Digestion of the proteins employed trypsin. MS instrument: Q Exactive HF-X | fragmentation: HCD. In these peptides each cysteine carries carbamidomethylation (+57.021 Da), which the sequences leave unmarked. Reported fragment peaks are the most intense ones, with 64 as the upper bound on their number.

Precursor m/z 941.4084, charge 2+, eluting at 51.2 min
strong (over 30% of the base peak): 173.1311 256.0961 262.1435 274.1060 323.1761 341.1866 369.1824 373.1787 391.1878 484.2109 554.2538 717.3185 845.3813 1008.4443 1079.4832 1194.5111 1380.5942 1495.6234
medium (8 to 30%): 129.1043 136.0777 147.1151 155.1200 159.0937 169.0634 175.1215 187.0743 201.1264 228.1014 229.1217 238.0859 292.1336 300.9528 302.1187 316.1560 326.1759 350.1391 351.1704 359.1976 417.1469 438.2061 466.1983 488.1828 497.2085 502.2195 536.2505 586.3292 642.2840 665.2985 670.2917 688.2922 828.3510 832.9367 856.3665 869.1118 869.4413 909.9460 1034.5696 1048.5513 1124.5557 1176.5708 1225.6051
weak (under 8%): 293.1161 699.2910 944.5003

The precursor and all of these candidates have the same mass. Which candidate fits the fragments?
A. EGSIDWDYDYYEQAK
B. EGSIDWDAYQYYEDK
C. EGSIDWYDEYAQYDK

Answer: B
b and y ions that find a matching peak: 9 for A, 14 for B and 9 for C.

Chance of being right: 0.99
Fragment assignments: 129.10 (y1-H2O) | 136.08 (imm(Y)) | 147.12 (y1) | 159.09 (imm(W)) | 169.06 (b2-H2O) | 173.13 (int(SI-CO)) | 187.07 (b2) | 201.13 (int(SI)) | 229.12 (int(ID)) | 256.10 (b3-H2O) | 262.14 (y2) | 274.11 (b3) | 292.13 (int(YQ)) | 293.12 (int(YE)) | 302.12 (int(DW)) | 316.16 (int(SID)) | 350.14 (int(DAY)) | 369.18 (b4-H2O) | 373.18 (y3-H2O) | 391.19 (y3) | 417.15 (int(DWD)) | 484.21 (b5-H2O) | 488.18 (int(DWDA)) | 502.22 (b5) | 554.25 (y4) | 670.29 (b6-H2O) | 717.32 (y5) | 828.35 (y6-NH3) | 845.38 (y6) | 856.37 (b8-H2O) | 1008.44 (y7) | 1079.48 (y8) | 1194.51 (y9) | 1380.59 (y10) | 1495.62 (y11)